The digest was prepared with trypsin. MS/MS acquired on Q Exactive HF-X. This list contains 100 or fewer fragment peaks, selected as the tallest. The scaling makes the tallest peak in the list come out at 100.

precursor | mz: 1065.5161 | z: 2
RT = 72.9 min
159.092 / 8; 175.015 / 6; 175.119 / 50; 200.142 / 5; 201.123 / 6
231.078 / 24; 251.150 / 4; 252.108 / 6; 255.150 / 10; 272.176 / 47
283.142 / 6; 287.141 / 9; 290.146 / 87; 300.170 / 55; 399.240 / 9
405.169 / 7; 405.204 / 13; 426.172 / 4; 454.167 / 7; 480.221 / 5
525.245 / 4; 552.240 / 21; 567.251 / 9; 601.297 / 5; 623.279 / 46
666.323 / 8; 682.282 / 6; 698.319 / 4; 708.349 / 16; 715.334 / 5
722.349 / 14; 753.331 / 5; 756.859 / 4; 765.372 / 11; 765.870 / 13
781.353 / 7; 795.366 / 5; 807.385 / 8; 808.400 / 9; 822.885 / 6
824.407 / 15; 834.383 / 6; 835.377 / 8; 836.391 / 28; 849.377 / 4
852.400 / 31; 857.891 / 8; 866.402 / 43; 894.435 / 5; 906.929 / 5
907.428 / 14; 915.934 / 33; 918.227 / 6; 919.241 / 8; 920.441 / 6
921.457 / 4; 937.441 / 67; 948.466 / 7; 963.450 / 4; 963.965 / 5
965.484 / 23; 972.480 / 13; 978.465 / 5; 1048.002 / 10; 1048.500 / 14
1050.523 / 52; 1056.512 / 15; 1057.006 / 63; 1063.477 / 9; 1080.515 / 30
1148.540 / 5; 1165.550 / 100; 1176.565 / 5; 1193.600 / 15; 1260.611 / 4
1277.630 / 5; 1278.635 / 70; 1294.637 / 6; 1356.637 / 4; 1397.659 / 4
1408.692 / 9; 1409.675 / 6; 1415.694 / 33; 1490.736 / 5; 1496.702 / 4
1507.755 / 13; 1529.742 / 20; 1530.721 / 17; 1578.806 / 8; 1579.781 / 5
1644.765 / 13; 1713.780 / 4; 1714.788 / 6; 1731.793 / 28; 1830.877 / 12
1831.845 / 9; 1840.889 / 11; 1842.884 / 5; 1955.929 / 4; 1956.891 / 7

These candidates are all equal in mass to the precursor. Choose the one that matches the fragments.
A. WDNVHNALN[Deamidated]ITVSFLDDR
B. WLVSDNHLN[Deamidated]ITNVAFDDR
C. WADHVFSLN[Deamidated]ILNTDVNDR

Final answer: B, WLVSDNHLN[Deamidated]ITNVAFDDR. Matched b and y ion counts: 8 for A, 37 for B and 6 for C.

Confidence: 99%
Explained peaks: imm(W) at 159.092; y1 at 175.119; internal-HL at 251.150; internal-NH at 252.108; a2 at 272.176; y2 at 290.146; b2 at 300.170; b3 at 399.240; y3 at 405.169; internal-SDNH at 454.167; internal-DNHL at 480.221; y4 at 552.240; b5 at 601.297; y5 at 623.279; b6-NH3 at 698.319; y12^2+ at 708.349; b6 at 715.334; y6 at 722.349; y13-NH3^2+ at 756.859; y13^2+ at 765.372; y13^2+ M+1 at 765.870; y14^2+ at 822.885; a7 at 824.407; b7-H2O at 834.383; b7-NH3 at 835.377; y7 at 836.391; b7 at 852.400; y15-NH3^2+ at 857.891; y15^2+ at 866.402; y16-H2O^2+ at 906.929; y16-NH3^2+ at 907.428; y16^2+ at 915.934; y8 at 937.441; b8-NH3 at 948.466; y17-NH3^2+ at 963.965; b8 at 965.484; y17^2+ at 972.480; b17^2+ at 978.465; y9 at 1050.523; prec-H2O^2+ at 1056.512; prec-NH3^2+ at 1057.006; b9-NH3 at 1063.477; b9 at 1080.515; y10 at 1165.550; b10-NH3 at 1176.565; b10 at 1193.600; y11-H2O at 1260.611; b11-NH3 at 1277.630; y11 at 1278.635; b11 at 1294.637; b12 at 1408.692; y12 at 1415.694; b13-NH3 at 1490.736; b13 at 1507.755; y13 at 1529.742; b14 at 1578.806; y14 at 1644.765; y15-H2O at 1713.780; y15-NH3 at 1714.788; y15 at 1731.793; y16 at 1830.877; b16 at 1840.889; b17 at 1955.929